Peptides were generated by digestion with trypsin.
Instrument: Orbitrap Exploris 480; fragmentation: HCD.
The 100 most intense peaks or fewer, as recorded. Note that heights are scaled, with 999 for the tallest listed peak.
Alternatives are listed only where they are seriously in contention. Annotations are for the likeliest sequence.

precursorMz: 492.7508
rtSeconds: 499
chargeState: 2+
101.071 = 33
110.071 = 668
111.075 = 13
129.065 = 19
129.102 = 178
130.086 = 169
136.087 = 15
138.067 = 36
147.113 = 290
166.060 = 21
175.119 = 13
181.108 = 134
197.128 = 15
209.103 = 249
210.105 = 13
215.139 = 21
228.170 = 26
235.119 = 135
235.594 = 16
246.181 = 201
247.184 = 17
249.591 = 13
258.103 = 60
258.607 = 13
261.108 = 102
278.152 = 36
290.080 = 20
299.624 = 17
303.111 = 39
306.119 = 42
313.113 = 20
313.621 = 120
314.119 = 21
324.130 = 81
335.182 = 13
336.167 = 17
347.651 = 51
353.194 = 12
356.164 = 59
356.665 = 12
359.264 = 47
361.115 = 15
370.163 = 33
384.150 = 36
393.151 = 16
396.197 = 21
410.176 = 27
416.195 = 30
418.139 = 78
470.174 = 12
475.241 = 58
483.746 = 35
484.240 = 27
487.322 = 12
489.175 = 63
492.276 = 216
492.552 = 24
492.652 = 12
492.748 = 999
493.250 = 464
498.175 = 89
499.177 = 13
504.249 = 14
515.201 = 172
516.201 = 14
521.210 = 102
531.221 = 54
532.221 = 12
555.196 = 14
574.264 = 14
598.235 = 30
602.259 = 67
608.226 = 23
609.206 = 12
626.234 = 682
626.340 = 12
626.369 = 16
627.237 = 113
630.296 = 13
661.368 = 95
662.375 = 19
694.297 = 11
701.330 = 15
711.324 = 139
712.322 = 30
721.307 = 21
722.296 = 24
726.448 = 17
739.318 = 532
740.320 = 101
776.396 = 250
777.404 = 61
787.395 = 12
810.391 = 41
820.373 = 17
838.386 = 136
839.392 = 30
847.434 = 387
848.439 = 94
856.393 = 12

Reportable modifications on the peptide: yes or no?
Yes. Modification entry: propionamide on C4.

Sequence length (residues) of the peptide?
Its length is 8 residues.

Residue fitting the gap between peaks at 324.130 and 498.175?
Gap: 174.045 | Match: cysteine (C) with propionamide | Residue mass: 174.046

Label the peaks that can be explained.
101.071 Q immonium
110.071 H immonium
111.075 H immonium M+1
129.102 y1-H2O
130.086 y1-NH3
147.113 y1
181.108 a2
209.103 b2
210.105 b2 M+1
228.170 y2-H2O
246.181 y2
247.184 y2 M+1
249.591 b4++
290.080 int DC[Propionamide]
303.111 int C[Propionamide]Q
306.119 b3-H2O
313.621 b5++
314.119 b5++ M+1
324.130 b3
359.264 y3
361.115 int ADC[Propionamide]
370.163 b6++
416.195 int C[Propionamide]QI
418.139 int DC[Propionamide]Q
483.746 precursor-H2O++
484.240 precursor-NH3++
487.322 y4
489.175 int ADC[Propionamide]Q
492.748 precursor++
493.250 precursor++ M+1
498.175 b4
499.177 b4 M+1
531.221 int DC[Propionamide]QI
532.221 int DC[Propionamide]QI M+1
608.226 b5-H2O
609.206 b5-NH3
626.234 b5
627.237 b5 M+1
661.368 y5
662.375 y5 M+1
711.324 a6
712.322 a6 M+1
721.307 b6-H2O
722.296 b6-NH3
739.318 b6
740.320 b6 M+1
776.396 y6
777.404 y6 M+1
810.391 a7
820.373 b7-H2O
838.386 b7
839.392 b7 M+1
847.434 y7
848.439 y7 M+1

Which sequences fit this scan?
HADC[Propionamide]QIVK
Match confidence: 90%

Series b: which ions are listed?
b2, b3, b4, b5, b6 and b7.